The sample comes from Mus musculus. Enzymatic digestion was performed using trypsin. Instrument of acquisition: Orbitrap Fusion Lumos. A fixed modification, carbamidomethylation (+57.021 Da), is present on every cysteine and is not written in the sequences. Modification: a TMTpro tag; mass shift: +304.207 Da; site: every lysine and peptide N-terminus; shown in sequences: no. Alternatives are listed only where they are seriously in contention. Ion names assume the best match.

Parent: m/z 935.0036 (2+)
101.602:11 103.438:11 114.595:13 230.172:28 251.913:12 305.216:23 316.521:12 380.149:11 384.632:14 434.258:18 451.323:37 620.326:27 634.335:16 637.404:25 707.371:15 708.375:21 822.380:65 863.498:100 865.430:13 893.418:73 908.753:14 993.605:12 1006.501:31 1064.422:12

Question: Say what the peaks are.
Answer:
ion	m/z
y1 +K	451.323
y2 +W	637.404
y4 +PE	863.498
b3 +AED	620.326
b5 +SD	822.380
b6 +A	893.418
b7 +I	1006.501
a6	865.430
whole tag	305.216

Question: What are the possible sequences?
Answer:
  AEDSDAIPEWK: 98%